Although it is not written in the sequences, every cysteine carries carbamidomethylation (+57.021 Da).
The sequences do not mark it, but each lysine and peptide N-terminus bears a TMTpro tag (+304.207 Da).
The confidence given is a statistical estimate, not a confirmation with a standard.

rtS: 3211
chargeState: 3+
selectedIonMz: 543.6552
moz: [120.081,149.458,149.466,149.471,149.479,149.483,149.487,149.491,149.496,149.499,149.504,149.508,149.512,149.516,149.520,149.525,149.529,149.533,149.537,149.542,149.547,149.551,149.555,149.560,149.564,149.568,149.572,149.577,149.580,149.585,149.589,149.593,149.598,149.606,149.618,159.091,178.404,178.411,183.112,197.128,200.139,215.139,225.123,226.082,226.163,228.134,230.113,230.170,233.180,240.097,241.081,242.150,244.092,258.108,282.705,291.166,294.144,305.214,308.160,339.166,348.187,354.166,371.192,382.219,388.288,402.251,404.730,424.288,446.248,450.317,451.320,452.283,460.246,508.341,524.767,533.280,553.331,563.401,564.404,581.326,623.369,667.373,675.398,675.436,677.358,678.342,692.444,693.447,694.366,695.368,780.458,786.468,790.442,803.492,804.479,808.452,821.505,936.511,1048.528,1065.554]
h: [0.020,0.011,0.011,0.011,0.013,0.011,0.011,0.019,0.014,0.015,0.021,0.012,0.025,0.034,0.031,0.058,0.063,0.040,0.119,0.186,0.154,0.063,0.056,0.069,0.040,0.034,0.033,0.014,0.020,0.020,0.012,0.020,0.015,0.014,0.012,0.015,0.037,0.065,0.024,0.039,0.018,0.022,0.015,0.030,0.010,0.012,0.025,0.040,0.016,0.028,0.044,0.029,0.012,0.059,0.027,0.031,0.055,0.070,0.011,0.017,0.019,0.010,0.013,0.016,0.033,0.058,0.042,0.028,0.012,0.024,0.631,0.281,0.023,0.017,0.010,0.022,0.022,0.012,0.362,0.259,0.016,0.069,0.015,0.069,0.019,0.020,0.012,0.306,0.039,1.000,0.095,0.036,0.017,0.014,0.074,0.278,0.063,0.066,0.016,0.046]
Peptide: FENLQELK
Reliability: firm, 99%
Other candidates: none found
PTMs: only the fixed ones
Monoisotopic mass: 1627.9431 Da
Error: +0.4 ppm
Share of listed intensity explained: 67%
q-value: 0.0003
Organism: Homo sapiens
Observed mass: 1627.944 Da
Ions assigned:
120.08  imm. F
200.14  internal NL-CO
226.08  internal EN-H2O
226.16  y1++
228.13  internal NL
230.11  internal QE-CO
240.10  internal QE-H2O
242.15  internal LQ
244.09  internal EN
258.11  internal QE
282.71  y2++
305.21  tag ion
371.19  internal LQE
402.25  y4-H2O++
424.29  a1
451.32  y1
452.28  b1
553.33  a2
564.40  y2
581.33  b2
667.37  a3
675.44  y3-H2O
677.36  b3-H2O
678.34  b3-NH3
693.45  y3
695.37  b3
780.46  a4
790.44  b4-H2O
803.49  y4-H2O
804.48  y4-NH3
808.45  b4
821.51  y4
936.51  b5
1048.53  b6-NH3
1065.55  b6

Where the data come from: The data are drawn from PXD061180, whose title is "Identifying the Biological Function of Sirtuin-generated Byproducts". The sample comes from Homo sapiens. HCT116 NP-40 lysates treated 30 min with 1 mM metabolite or water, heated 48-58 °C, soluble fraction pooled, SP3 trypsin/LysC digestion, TMTpro labelling, basic RP fractionation (12 fractions), nanoLC-MS/MS on Orbitrap Fusion Lumos, HCD MS2. Experimental condition: strain: HCT116; material: cell lysate; extract: soluble fraction after 48-58 °C heat gradient; multiplexed treatments: water control, O-acetyl-ADP-ribose, ADP-ribose, nicotinamide, NAD, AMP (1 mM each). Proteins were proteolysed with trypsin. Mass spectrometer Orbitrap Fusion Lumos, fragmentation HCD.